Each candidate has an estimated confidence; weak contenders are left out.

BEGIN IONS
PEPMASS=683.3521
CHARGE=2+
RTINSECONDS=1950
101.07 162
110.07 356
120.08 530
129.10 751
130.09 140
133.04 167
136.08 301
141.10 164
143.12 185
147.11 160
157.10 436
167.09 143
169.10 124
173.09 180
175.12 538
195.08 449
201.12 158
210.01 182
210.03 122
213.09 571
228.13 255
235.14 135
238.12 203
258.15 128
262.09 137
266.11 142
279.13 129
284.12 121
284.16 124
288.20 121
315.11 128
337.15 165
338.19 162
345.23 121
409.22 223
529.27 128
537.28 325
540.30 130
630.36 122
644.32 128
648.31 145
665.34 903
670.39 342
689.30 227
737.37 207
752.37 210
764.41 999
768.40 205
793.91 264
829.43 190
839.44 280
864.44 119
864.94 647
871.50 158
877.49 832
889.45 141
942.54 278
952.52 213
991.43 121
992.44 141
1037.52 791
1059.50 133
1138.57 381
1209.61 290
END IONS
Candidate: GVATC(cam)LVQQAYR
Match probability: 99%
Other possibilities: none
Mods: carbamidomethylation on C5
Chemical formula: C58H96N18O18S
Intensity explained: 48%
Cleavages seen: 10 of 11
Protein's organism: Toxoplasma gondii
Neutral mass: 1364.690 Da
Order not shown by the fragments: G1-V2
Matched peaks:
101.07,Q immonium
129.10,a2
133.04,C(cam) immonium
136.08,Y immonium
157.10,b2
173.09,internal AT
175.12,y1
228.13,b3
262.09,internal TC(cam)
338.19,y2
409.22,y3
537.28,y4
648.31,y5-NH3
665.34,y5
764.41,y6
829.43,b8
877.49,y7
1037.52,y8
1138.57,y9
1209.61,y10

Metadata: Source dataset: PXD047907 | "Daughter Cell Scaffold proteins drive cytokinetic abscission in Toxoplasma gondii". The sample under study is from Toxoplasma gondii GT1. The study characterises Daughter Cell Scaffold proteins (DCS1, DCS2, PP2A-B2/DCS3) needed for cytokinetic abscission in Toxoplasma gondii tachyzoites. HA-tagged auxin-degradable strains and the parental Tir1 strain were used in anti-HA co-immunoprecipitations, with input and bound fractions analysed by mass spectrometry to find interacting partners. Sample details: material: tachyzoites. Enzyme: trypsin. MS instrument: Q Exactive.